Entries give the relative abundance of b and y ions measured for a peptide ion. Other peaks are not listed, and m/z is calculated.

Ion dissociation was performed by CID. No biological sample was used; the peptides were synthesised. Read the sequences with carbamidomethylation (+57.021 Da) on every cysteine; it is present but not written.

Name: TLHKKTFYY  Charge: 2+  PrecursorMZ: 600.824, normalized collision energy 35
215.139 1 b2
345.145 8 y2
352.198 8 b3
480.293 3 b4
492.213 2 y3
493.758 100 y7^2+
510.287 30 b8^2+
550.300 4 y8^2+
608.388 1 b5
709.436 1 b6
721.356 10 y5
849.451 16 y6
856.504 6 b7
986.509 9 y7
1019.567 2 b8

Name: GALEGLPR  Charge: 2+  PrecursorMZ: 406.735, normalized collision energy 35
129.066 2 b2
175.119 2 y1
242.150 20 b3
272.172 33 y2
342.706 100 y6^2+
371.193 41 b4
378.224 13 y7^2+
385.256 12 y3
428.214 5 b5
442.277 87 y4
541.298 22 b6
571.320 53 y5
638.351 2 b7
684.404 8 y6

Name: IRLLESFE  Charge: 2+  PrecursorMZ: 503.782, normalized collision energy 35
148.060 17 y1
248.684 2 b4^2+
270.192 13 b2
295.129 31 y2
356.721 8 b6^2+
382.161 32 y3
383.277 11 b3
430.255 30 b7^2+
447.240 12 y7^2+
496.361 40 b4
511.203 7 y4
624.288 4 y5
625.403 66 b5
712.435 36 b6
737.372 18 y6
859.504 100 b7
893.473 2 y7

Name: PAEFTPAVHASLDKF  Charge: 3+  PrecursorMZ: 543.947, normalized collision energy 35
166.086 13 y1
169.097 10 b2
294.181 9 y2
298.140 18 b3
340.684 2 y6^2+
409.208 25 y3
445.208 15 b4
458.748 9 y8^2+
475.740 35 b9^2+
494.267 8 y9^2+
511.259 18 b10^2+
522.292 17 y4
554.775 4 b11^2+
593.317 34 y11^2+
609.324 18 y5
611.317 10 b12^2+
643.309 11 b6
666.851 35 y12^2+
668.830 45 b13^2+
680.361 24 y6
714.346 11 b7
731.372 100 y13^2+
732.878 72 b14^2+
766.891 56 y14^2+
813.414 11 b8
817.420 14 y7
916.489 3 y8
950.473 1 b9
987.526 1 y9
1084.579 12 y10
1185.626 1 y11

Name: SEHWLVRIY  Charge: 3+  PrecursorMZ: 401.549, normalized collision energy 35
182.081 11 y1
217.082 6 b2
270.614 4 b4^2+
275.671 11 y4^2+
295.165 10 y2
327.156 23 b5^2+
332.213 6 y5^2+
354.141 11 b3
376.690 6 b6^2+
425.253 6 y6^2+
451.266 51 y3
454.741 34 b7^2+
493.782 37 y7^2+
511.283 24 b8^2+
540.220 7 b4
550.335 100 y4
558.303 15 y8^2+
653.304 14 b5
663.419 7 y5
849.498 1 y6

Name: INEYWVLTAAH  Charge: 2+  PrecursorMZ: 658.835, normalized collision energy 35
227.114 5 y2
228.134 16 b2
298.151 13 y3
357.177 25 b3
399.199 49 y4
480.751 5 y8^2+
512.283 67 y5
520.240 26 b4
602.293 19 y10^2+
611.351 86 y6
706.320 24 b5
797.430 100 y7
805.388 34 b6
918.472 30 b7
960.494 63 y8
1019.520 7 b8
1089.536 60 y9
1090.557 36 b9
1161.594 3 b10
1203.579 7 y10

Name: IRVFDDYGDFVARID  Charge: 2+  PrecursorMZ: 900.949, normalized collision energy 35
270.192 2 b2
369.261 1 b3
403.230 2 y3
474.267 7 y4
516.329 3 b4
541.251 1 b9^2+
573.336 3 y5
614.785 3 b10^2+
631.356 73 b5
664.320 1 b11^2+
720.404 79 y6
746.383 100 b6
766.357 2 y13^2+
777.889 77 b13^2+
834.431 25 b14^2+
835.431 2 y7
844.407 8 y14^2+
892.452 23 y8
909.446 3 b7
966.468 2 b8
1055.516 97 y9
1081.495 76 b9
1170.543 66 y10
1228.563 7 b10
1285.570 7 y11
1327.632 6 b11
1398.669 5 b12
1432.638 5 y12
1531.706 7 y13

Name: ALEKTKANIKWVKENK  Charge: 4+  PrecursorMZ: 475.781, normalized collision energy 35
147.113 3 y1
185.128 10 b2
259.650 3 y4^2+
261.156 11 y2
309.184 1 y5^2+
314.171 3 b3
336.208 3 b6^2+
371.727 6 b7^2+
386.893 1 y9^3+
390.198 7 y3
402.224 9 y6^2+
410.572 14 y10^3+
428.748 7 b8^2+
442.266 4 b4
453.270 11 y11^3+
461.610 19 b12^3+
466.272 20 y7^2+
485.290 4 b9^2+
486.952 14 y12^3+
504.308 9 b13^3+
518.293 14 y4
522.814 4 y8^2+
529.651 41 y13^3+
543.314 11 b5
547.323 33 b14^3+
549.338 14 b10^2+
572.665 100 y14^3+
579.835 26 y9^2+
585.337 27 b15^3+
610.360 36 y15^3+
615.354 23 y10^2+
617.362 9 y5
642.377 4 b11^2+
671.409 7 b6
679.401 4 y11^2+
691.911 6 b12^2+
729.925 20 y12^2+
742.446 1 b7
755.959 3 b13^2+
793.972 4 y13^2+
803.441 10 y6

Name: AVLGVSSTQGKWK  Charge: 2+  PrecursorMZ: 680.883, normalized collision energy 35
284.197 3 b3
333.192 12 y2
341.218 13 b4
440.287 8 b5
461.287 5 y3
510.777 4 y9^2+
518.309 10 y4
527.319 3 b6
539.288 29 y10^2+
595.830 100 y11^2+
607.830 2 b12^2+
614.351 1 b7
645.364 7 y12^2+
646.367 6 y5
747.415 9 y6
834.447 20 y7
843.457 3 b9
900.479 2 b10
921.479 76 y8
1020.547 11 y9
1028.573 8 b11
1077.569 26 y10
1190.653 9 y11
1214.653 9 b12

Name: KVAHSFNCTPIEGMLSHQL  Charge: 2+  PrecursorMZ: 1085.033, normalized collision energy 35
692.838 2 b12^2+
785.397 2 y7
786.869 2 b14^2+
935.932 2 y16^2+
955.456 3 b17^2+
971.451 1 y17^2+
1019.485 100 b18^2+
1020.985 2 y18^2+
1027.524 16 y9
1045.488 2 b9
1124.577 2 y10
1384.668 2 b12